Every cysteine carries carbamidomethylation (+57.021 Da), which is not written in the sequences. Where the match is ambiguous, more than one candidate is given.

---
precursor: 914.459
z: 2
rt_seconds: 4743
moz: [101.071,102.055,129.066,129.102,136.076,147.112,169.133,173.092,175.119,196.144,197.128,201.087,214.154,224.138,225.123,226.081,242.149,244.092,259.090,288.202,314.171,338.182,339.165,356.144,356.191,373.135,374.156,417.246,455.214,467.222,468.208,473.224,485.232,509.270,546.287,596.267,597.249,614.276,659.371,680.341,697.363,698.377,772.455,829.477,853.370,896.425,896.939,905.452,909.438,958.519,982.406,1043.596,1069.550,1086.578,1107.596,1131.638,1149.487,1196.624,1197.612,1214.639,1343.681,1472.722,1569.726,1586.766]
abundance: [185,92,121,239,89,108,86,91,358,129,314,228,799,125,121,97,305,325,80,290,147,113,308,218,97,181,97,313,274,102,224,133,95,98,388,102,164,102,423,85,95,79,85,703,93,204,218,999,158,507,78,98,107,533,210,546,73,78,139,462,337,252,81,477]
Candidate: QINEEQQEGLLEELR - 99%
Chemical formula: C76H126N22O30 | Matched intensity: 71% | Cleavages seen: 13 of 14 | Protein: MIF4G domain-containing protein (Mp_4g13780, A0AAF6B9M2) | Organism: Marchantia polymorpha
What each peak is: precursor-H2O++ at 905.452, a2 at 214.154, y7 at 829.477, y9 at 1086.578, y8 at 958.519, y13 at 1586.766, y10 at 1214.639, y5 at 659.371, y4 at 546.287, y1 at 175.119, y11 at 1343.681, internal NE at 244.092, y3 at 417.246, b3-NH3 at 339.165, b2 at 242.149, y2 at 288.202, y12 at 1472.722, b4-NH3 at 468.208, a1 at 101.071, internal NEE at 373.135, b5-NH3 at 597.249, y10-NH3 at 1197.612, b2-H2O at 224.138, b2-NH3 at 225.123, b3-H2O at 338.182, y9-NH3 at 1069.550, b4-H2O at 467.222, b5-H2O at 596.267, b5 at 614.276, internal NE-H2O at 226.081, b3 at 356.191, b4 at 485.232, b7-NH3 at 853.370, Imm-E at 102.055, y6 at 772.455, y13-NH3 at 1569.726, internal EE at 259.090, y10-H2O at 1196.624, b8-NH3 at 982.406

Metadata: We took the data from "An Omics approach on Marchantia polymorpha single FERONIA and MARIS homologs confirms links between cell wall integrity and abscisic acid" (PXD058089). Organism of origin: Marchantia polymorpha. The sample: run type: fraction series; material: thallus with rhizoids; pooled conditions: Tak-1, Tak-2, Mpfer-1, Mpmri-1; extract: strong cation exchange fractionation; fraction: SCX fraction 5. Enzyme: trypsin. Which instrument and fragmentation? Q Exactive Plus and HCD.